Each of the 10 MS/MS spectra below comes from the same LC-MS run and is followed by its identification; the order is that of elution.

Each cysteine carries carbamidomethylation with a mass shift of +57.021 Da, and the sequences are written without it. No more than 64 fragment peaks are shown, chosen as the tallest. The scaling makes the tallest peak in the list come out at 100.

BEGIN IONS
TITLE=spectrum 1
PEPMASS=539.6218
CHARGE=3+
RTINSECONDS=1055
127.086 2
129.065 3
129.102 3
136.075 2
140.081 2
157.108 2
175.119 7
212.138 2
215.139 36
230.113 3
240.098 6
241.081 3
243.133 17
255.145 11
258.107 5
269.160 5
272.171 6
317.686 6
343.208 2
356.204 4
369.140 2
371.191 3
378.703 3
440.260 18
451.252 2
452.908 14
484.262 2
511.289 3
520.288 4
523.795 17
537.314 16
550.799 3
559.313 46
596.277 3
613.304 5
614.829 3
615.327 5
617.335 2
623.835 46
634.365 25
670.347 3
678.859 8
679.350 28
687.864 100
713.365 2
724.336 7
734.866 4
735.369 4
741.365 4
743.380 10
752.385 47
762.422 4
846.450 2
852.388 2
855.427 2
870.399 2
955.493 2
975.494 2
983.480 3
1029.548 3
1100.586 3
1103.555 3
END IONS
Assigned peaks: {"175.119": "y1", "272.171": "y2", "343.208": "y3", "440.260": "y4", "537.314": "y5", "269.160": "y5++", "634.365": "y6", "317.686": "y6++", "762.422": "y7", "523.795": "y10++", "559.313": "y11++", "623.835": "y12++", "687.864": "y13++", "752.385": "y14++", "243.133": "b2", "371.191": "b3", "855.427": "b8", "983.480": "b9", "157.108": "y1-H2O", "255.145": "y2-NH3", "520.288": "y5-NH3", "617.335": "y6-NH3", "451.252": "y8-NH3++", "1029.548": "y10-NH3", "1100.586": "y11-NH3", "550.799": "y11-NH3++", "614.829": "y12-H2O++", "615.327": "y12-NH3++", "678.859": "y13-H2O++", "679.350": "y13-NH3++", "743.380": "y14-H2O++", "215.139": "a2", "955.493": "a9", "129.065": "AG internal", "230.113": "EQ-CO internal", "240.098": "EQ-H2O internal", "258.107": "EQ internal", "356.204": "ARQ internal"}
Matches:
1. LEQEAGARQPPPAPR (confident, 99%)
Modified residues: none; Elemental formula: C69H113N23O22; Monoisotopic mass: 1615.8431 Da; Cleavages seen: 12 of 14

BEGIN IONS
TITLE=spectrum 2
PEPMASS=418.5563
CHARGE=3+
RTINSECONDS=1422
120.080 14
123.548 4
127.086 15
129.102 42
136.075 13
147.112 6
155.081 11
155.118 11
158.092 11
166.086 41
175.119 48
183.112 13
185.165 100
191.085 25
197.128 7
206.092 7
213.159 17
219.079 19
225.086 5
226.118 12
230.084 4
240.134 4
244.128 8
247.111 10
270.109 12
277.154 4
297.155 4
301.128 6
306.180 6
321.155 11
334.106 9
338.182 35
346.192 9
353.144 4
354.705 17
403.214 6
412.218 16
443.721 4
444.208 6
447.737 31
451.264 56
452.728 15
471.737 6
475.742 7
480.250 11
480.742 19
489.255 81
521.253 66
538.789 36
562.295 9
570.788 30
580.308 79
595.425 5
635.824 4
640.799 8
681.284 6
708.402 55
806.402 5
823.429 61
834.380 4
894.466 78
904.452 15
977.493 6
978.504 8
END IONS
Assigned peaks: {"175.119": "y1", "338.182": "y2", "451.264": "y3", "580.308": "y4", "708.402": "y5", "354.705": "y5++", "823.429": "y6", "412.218": "y6++", "894.466": "y7", "447.737": "y7++", "521.253": "y8++", "570.788": "y9++", "213.159": "b2", "158.092": "y1-NH3", "321.155": "y2-NH3", "562.295": "y4-H2O", "346.192": "y5-NH3++", "806.402": "y6-NH3", "403.214": "y6-H2O++", "489.255": "y8-CH4SO++", "538.789": "y9-CH4SO++", "185.165": "a2", "191.085": "M(ox)A-CO internal", "219.079": "M(ox)A internal", "244.128": "DK internal", "247.111": "VM(ox) internal", "277.154": "LY internal", "334.106": "M(ox)AD internal", "444.208": "ADKE internal", "136.075": "immonium Y"}
Matches:
1. LVM(ox)ADKELYR (confident, 99%)
Modified residues: oxidation on M3; Elemental formula: C55H92N14O17S; Monoisotopic mass: 1252.6486 Da; Cleavages seen: 9 of 9

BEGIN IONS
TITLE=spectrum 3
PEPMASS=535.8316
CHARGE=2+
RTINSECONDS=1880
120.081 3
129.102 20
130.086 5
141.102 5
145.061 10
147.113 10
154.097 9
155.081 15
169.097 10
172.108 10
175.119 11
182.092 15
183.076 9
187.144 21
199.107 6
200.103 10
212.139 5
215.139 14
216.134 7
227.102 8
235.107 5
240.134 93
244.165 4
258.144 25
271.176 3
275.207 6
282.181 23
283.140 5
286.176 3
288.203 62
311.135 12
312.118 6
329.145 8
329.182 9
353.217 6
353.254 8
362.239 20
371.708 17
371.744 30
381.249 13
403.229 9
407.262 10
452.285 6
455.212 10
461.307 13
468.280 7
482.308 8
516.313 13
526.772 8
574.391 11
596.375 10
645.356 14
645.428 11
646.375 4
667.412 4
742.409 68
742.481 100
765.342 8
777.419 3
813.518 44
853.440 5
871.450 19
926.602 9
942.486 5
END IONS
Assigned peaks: {"147.113": "y1", "275.207": "y2", "362.239": "y3", "461.307": "y4", "574.391": "y5", "645.428": "y6", "742.481": "y7", "371.744": "y7++", "813.518": "y8", "407.262": "y8++", "926.602": "y9", "145.061": "b1", "258.144": "b2", "329.182": "b3", "129.102": "y1-H2O", "130.086": "y1-NH3", "240.134": "b2-H2O", "141.102": "AP-CO internal", "169.097": "AP internal", "216.134": "SK internal", "282.181": "IAP internal", "353.217": "IAPA internal", "381.249": "PALV internal", "468.280": "PALVS internal", "596.375": "PALVSK internal"}
Matches:
1. (carb)-TIAPALVSKK (confident, 99%)
Modified residues: carbamylation on the N-terminus; Elemental formula: C48H87N13O14; Monoisotopic mass: 1069.6495 Da; Cleavages seen: 9 of 9

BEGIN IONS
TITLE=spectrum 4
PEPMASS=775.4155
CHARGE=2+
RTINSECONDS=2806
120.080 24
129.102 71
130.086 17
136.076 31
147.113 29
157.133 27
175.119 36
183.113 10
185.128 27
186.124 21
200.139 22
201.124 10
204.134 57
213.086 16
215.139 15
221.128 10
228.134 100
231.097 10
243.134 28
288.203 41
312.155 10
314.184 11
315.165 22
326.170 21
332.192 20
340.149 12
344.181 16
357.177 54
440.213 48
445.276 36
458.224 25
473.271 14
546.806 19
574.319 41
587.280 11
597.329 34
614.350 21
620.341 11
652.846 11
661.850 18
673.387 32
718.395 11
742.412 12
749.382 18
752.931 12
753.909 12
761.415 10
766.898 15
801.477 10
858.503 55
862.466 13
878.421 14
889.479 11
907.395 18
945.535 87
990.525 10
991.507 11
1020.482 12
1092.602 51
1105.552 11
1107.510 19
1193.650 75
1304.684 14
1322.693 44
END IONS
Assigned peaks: {"147.113": "y1", "204.134": "y2", "332.192": "y3", "445.276": "y4", "574.319": "y5", "673.387": "y6", "801.477": "y7", "858.503": "y8", "945.535": "y9", "473.271": "y9++", "1092.602": "y10", "546.806": "y10++", "1193.650": "y11", "597.329": "y11++", "1322.693": "y12", "661.850": "y12++", "718.395": "y13++", "228.134": "b2", "357.177": "b3", "458.224": "b4", "1105.552": "b10", "129.102": "y1-H2O", "130.086": "y1-NH3", "186.124": "y2-H2O", "314.184": "y3-H2O", "315.165": "y3-NH3", "1304.684": "y12-H2O", "652.846": "y12-H2O++", "440.213": "b4-H2O", "587.280": "b5-H2O", "200.139": "a2", "766.898": "p-NH3++", "213.086": "ET-H2O internal", "215.139": "IE-CO internal", "231.097": "ET internal", "243.134": "IE internal", "326.170": "IET-H2O internal", "344.181": "IET internal", "120.080": "immonium F"}
Matches:
1. (carb)-AIETFSGKVELQGK (confident, 99%)
Modified residues: carbamylation on the N-terminus; Elemental formula: C68H112N18O23; Monoisotopic mass: 1548.8148 Da; Cleavages seen: 13 of 13

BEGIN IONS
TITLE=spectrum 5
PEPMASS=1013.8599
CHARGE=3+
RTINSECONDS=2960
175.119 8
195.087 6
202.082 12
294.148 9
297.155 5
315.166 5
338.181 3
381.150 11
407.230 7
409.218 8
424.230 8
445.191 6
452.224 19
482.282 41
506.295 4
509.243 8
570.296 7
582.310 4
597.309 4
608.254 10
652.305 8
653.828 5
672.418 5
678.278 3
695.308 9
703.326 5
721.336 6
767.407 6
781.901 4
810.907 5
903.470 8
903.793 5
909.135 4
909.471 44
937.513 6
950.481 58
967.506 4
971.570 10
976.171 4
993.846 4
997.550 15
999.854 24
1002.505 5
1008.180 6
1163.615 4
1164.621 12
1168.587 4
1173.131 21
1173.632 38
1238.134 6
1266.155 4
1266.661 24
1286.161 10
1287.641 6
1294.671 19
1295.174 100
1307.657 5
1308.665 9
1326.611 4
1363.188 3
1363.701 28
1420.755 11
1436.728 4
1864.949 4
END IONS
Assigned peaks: {"175.119": "y1", "482.282": "y4", "597.309": "y5", "767.407": "y7", "937.513": "y9", "1163.615": "y11", "582.310": "y11++", "1307.657": "y13", "1420.755": "y14", "1173.131": "y22++", "1266.155": "y24++", "1294.671": "y25++", "1363.188": "y26++", "909.135": "y26+++", "202.082": "b2", "315.166": "b3", "452.224": "b4", "509.243": "b5", "695.308": "b7", "1164.621": "y22-NH3++", "1286.161": "y25-NH3++", "297.155": "b3-H2O", "424.230": "a4", "1008.180": "p-NH3+++", "338.181": "SLH internal", "381.150": "HGGE internal", "1173.632": "y22++ M+1"}
Matches:
1. (carb)-ASLHGGEPTTIIRQDLGSPEGIAVDHLGR (fairly confident, 90%)
Modified residues: carbamylation on the N-terminus; Elemental formula: C129H211N41O44; Monoisotopic mass: 3038.5534 Da; Cleavages seen: 13 of 28

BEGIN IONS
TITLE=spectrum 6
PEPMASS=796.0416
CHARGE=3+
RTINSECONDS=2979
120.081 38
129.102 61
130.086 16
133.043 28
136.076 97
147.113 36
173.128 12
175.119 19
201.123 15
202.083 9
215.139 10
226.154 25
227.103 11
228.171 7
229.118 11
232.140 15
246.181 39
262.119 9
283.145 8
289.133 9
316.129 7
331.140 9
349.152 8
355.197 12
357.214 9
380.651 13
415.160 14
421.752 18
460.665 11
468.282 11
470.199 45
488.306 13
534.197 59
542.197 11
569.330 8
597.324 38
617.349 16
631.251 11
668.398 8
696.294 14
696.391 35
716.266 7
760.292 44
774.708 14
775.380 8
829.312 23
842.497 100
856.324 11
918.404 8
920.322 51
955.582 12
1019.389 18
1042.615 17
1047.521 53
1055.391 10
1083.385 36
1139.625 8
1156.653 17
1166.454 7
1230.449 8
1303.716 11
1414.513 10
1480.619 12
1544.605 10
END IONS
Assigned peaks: {"147.113": "y1", "246.181": "y2", "488.306": "y4", "617.349": "y5", "842.497": "y7", "421.752": "y7++", "955.582": "y8", "1042.615": "y9", "1156.653": "y10", "1303.716": "y11", "534.197": "b4", "631.251": "b5", "316.129": "b5++", "760.292": "b6", "380.651": "b6++", "920.322": "b7", "460.665": "b7++", "1083.385": "b8", "542.197": "b8++", "1230.449": "b9", "716.266": "b11++", "1544.605": "b12", "129.102": "y1-H2O", "130.086": "y1-NH3", "228.171": "y2-H2O", "357.214": "y3-H2O", "1139.625": "y10-NH3", "470.199": "b4-CH4SO", "696.294": "b6-CH4SO", "856.324": "b7-CH4SO", "1019.389": "b8-CH4SO", "1166.454": "b9-CH4SO", "1414.513": "b11-NH3", "1480.619": "b12-CH4SO", "1055.391": "a8", "774.708": "p-CH4SO+++", "173.128": "SL-CO internal", "201.123": "SL internal", "202.083": "NS internal", "226.154": "PK internal", "227.103": "PE internal", "229.118": "EV internal", "262.119": "FN internal", "331.140": "FNS-H2O internal", "349.152": "FNS internal", "355.197": "PKE internal", "468.282": "LPKE internal", "597.324": "PKELE internal", "696.391": "PKELEV internal", "120.081": "immonium F", "133.043": "immonium C(cam)", "136.076": "immonium Y"}
Matches:
1. RM(ox)DDPECYFNSLPKELEVK (confident, 99%)
Modified residues: oxidation on M2; Elemental formula: C103H160N26O35S2; Monoisotopic mass: 2385.0981 Da; Cleavages seen: 13 of 18

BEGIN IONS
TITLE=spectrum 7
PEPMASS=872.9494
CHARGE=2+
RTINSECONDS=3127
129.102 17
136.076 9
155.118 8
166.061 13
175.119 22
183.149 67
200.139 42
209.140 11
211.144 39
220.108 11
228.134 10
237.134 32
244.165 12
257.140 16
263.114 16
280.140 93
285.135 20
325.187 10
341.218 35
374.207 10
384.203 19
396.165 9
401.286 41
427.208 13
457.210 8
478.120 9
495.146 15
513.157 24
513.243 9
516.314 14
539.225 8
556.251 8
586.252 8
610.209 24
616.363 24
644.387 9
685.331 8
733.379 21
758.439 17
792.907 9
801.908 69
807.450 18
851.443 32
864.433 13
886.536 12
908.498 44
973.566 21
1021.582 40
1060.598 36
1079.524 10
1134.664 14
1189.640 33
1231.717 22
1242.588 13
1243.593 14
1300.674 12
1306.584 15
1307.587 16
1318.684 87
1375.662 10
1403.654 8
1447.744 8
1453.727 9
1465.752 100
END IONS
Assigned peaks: {"175.119": "y1", "401.286": "y3", "516.314": "y4", "758.439": "y6", "886.536": "y7", "973.566": "y8", "1060.598": "y9", "1189.640": "y10", "1318.684": "y11", "1465.752": "y12", "733.379": "y12++", "801.908": "y13++", "280.140": "b2", "427.208": "b3", "556.251": "b4", "1300.674": "y11-H2O", "1447.744": "y12-H2O", "792.907": "y13-H2O++", "864.433": "p-NH3++", "257.140": "HF-CO internal", "285.135": "HF internal"}
Matches:
1. (carb)-VHFEESSKLEDLLR (confident, 99%)
Modified residues: carbamylation on the N-terminus; Elemental formula: C76H121N21O26; Monoisotopic mass: 1743.8792 Da; Cleavages seen: 11 of 13

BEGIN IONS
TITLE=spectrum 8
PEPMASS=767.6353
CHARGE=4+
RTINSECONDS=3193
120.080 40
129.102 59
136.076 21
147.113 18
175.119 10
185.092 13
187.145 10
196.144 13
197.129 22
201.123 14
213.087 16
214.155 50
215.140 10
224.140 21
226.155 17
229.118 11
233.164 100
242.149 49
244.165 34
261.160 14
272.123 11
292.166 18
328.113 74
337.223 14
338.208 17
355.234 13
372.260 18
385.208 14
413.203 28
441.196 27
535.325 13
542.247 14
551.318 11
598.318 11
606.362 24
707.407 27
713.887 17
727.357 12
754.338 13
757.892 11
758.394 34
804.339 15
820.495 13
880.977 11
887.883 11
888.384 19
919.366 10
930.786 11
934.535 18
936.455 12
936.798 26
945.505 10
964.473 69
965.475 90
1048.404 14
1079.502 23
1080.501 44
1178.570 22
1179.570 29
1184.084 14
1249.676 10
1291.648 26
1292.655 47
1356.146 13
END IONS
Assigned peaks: {"147.113": "y1", "244.165": "y2", "372.260": "y3", "535.325": "y4", "606.362": "y5", "707.407": "y6", "820.495": "y7", "934.535": "y8", "1249.676": "y11", "1184.084": "y21++", "936.455": "y25+++", "261.160": "b2", "129.102": "y1-H2O", "226.155": "y2-H2O", "355.234": "y3-NH3", "233.164": "a2", "328.113": "PDD internal", "441.196": "IPDD internal", "542.247": "PDDIT internal", "598.318": "PKDVAS internal", "120.080": "immonium F", "136.076": "immonium Y", "936.798": "y25+++ M+1"}
Matches:
1. FIPDDITFDDEPKDVASEVNLTAYKPK (fairly confident, 90%)
Modified residues: none; Elemental formula: C139H211N31O47; Monoisotopic mass: 3066.5074 Da; Cleavages seen: 11 of 26

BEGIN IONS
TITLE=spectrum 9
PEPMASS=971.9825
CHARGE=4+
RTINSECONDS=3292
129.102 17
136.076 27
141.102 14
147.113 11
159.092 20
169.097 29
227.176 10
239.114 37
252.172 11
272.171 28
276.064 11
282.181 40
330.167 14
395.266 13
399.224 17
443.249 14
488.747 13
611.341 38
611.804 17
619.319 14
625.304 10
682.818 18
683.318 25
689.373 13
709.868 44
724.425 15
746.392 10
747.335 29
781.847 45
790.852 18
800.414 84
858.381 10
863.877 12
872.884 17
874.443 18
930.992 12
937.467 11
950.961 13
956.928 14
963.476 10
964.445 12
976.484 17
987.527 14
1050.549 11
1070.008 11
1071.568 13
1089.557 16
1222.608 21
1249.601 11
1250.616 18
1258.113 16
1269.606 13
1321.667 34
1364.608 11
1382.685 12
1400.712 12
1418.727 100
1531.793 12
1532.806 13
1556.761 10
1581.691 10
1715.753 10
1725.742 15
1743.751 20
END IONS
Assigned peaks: {"147.113": "y1", "800.414": "y7", "937.467": "y8", "1050.549": "y9", "1222.608": "y11", "611.804": "y11++", "1321.667": "y12", "1418.727": "y13", "709.868": "y13++", "1531.793": "y14", "874.443": "y16++", "930.992": "y17++", "987.527": "y18++", "1071.568": "y20++", "239.114": "b2", "689.373": "b6", "746.392": "b7", "976.484": "b9", "488.747": "b9++", "1089.557": "b10", "1249.601": "b11", "625.304": "b11++", "1364.608": "b12", "682.818": "b12++", "747.335": "b13++", "790.852": "b14++", "1743.751": "b15", "129.102": "y1-H2O", "1400.712": "y13-H2O", "781.847": "b14-H2O++", "1725.742": "b15-H2O", "141.102": "PA-CO internal", "169.097": "PA internal", "227.176": "LL internal", "276.064": "CD internal", "282.181": "PAL internal", "330.167": "LTD internal", "395.266": "PALL internal", "443.249": "LLTD internal", "611.341": "PALLTD internal", "619.319": "PVGDLH internal", "136.076": "immonium Y", "683.318": "b12++ M+1", "1532.806": "y14 M+1"}
Matches:
1. THVTLHGTELCDESYPALLTDIPVGDLHPGEQLEK (confident, 99%)
Modified residues: only the fixed ones; Elemental formula: C170H266N44O58S; Monoisotopic mass: 3883.8938 Da; Cleavages seen: 21 of 34

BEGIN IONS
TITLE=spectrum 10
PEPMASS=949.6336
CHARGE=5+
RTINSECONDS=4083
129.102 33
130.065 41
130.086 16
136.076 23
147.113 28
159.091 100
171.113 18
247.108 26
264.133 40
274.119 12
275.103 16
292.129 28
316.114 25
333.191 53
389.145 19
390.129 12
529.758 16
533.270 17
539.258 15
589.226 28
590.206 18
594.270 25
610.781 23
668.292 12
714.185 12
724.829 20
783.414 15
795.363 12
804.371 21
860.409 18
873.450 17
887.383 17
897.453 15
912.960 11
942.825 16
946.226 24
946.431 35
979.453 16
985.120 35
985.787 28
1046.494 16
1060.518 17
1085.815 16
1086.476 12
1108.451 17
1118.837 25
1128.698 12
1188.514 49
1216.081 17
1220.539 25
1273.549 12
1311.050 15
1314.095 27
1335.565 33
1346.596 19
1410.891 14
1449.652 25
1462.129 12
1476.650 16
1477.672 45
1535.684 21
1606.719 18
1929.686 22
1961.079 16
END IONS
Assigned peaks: {"147.113": "y1", "333.191": "y2", "533.270": "y4", "783.414": "y6", "897.453": "y7", "1060.518": "y8", "1220.539": "y9", "610.781": "y9++", "1335.565": "y10", "668.292": "y10++", "724.829": "y11++", "1535.684": "y12", "1606.719": "y13", "860.409": "y14++", "1476.650": "y24++", "292.129": "b2", "129.102": "y1-H2O", "130.086": "y1-NH3", "795.363": "y13-NH3++", "274.119": "b2-H2O", "275.103": "b2-NH3", "389.145": "b3-H2O", "390.129": "b3-NH3", "589.226": "b5-H2O", "590.206": "b5-NH3", "1188.514": "b10-NH3", "594.270": "b10-H2O++", "887.383": "b15-H2O++", "1086.476": "b19-H2O++", "1346.596": "b23-NH3++", "264.133": "a2", "316.114": "DEA internal", "136.076": "immonium Y", "159.091": "immonium W"}
Matches:
1. QYDEALNKQDWVDGEPTEAEKDFWELASLDCYNHLAEWK via the M+1 peak (fairly confident, 85%)
Modified residues: only the fixed ones; Elemental formula: C212H300N52O71S; Monoisotopic mass: 4742.1184 Da; Cleavages seen: 14 of 38

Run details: Sample: Homo sapiens. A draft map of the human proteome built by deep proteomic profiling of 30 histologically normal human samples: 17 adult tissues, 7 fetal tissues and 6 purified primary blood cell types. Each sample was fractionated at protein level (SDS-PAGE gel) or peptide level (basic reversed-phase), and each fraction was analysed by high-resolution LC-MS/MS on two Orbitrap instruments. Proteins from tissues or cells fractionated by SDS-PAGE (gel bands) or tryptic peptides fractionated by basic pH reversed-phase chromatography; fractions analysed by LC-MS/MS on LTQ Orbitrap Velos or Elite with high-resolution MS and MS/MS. Experimental condition: clinical group: histologically normal; time: fetal; material: testis; extract: basic reversed-phase peptide fractionation; method: basic reversed-phase fractionation, LTQ Orbitrap Elite; fraction: 06. Protease used: trypsin. Ions fragmented via HCD.